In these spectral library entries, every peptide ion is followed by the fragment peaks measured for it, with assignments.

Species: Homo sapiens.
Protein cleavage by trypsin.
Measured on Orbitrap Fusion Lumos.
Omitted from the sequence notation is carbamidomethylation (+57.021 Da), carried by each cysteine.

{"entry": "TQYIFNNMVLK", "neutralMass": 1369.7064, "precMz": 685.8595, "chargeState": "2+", "peaks": [[120.080,23,"immonium F"],[129.102,22,"y1-18"],[136.075,16,"immonium Y"],[143.118,6],[147.113,16,"y1"],[151.435,6],[155.118,6],[159.091,7],[169.133,10],[175.118,14],[178.217,16],[182.191,6],[195.076,23],[197.127,8],[199.180,17],[201.123,8],[212.103,13,"b2-18"],[219.114,10],[227.176,10],[230.113,100,"b2"],[233.165,10],[243.109,7],[244.165,12],[249.159,10],[260.197,10,"y2"],[376.159,11,"FNN internal"],[389.184,13],[393.177,28,"b3"],[466.250,16],[668.397,18],[702.341,7],[718.384,18,"y6"],[865.457,39,"y7"],[880.482,12],[905.493,11],[905.995,14],[959.527,10],[978.546,30,"y8"],[979.530,14],[1124.578,10,"y9-17"],[1141.604,49,"y9"],[1144.530,18],[1373.654,9]]}
How sure: 99%

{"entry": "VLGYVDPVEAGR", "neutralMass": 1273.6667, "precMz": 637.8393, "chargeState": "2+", "peaks": [[120.080,11],[129.101,13],[136.075,23,"immonium Y"],[143.117,3],[147.113,3],[159.091,9],[159.112,17],[175.118,14,"y1"],[178.220,12],[181.619,3],[185.147,3],[185.164,51,"a2"],[187.107,10],[187.143,21],[193.096,8,"GY-28 internal"],[200.139,4],[213.159,27,"b2"],[215.139,5],[217.082,10],[221.092,6,"GY internal"],[233.128,3],[235.143,6],[270.181,21,"b3"],[286.751,4],[292.128,4],[303.177,9,"y3"],[306.180,3],[319.121,6],[320.159,9,"GYV internal"],[334.174,5,"LGY internal"],[343.142,4],[347.118,12],[364.148,4],[369.198,4],[405.250,16,"a4"],[433.243,7,"b4"],[435.185,5,"GYVD internal"],[458.270,4],[465.780,3],[482.223,5],[521.227,3],[522.226,4],[571.355,7],[611.314,4,"y6-17"],[620.336,7],[628.340,100,"y6"],[657.982,4],[670.416,5],[743.367,42,"y7"],[749.384,9],[758.366,8],[803.390,11],[842.435,38,"y8"],[990.525,5],[997.500,6],[1001.498,4],[1005.503,10,"y9"],[1032.517,4],[1061.497,13],[1062.518,82,"y10"],[1088.515,25],[1134.543,5],[1161.533,6],[1175.590,7]]}
How sure: 99%

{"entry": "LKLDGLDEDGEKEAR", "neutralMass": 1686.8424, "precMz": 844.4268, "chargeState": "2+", "peaks": [[142.534,15],[175.118,29,"y1"],[178.194,94],[204.085,19],[242.186,35,"b2"],[246.155,25,"y2"],[265.998,16],[274.092,31],[368.549,16],[460.242,100],[674.368,45],[689.356,28,"y6"],[787.384,100],[827.440,31],[835.911,24,"prec-17^2+"],[836.377,20],[933.423,24,"y8"],[1048.451,40,"y9"],[1218.558,44,"y11"],[1219.578,29],[1333.602,34],[1334.586,27],[1446.680,51]]}
How sure: 99%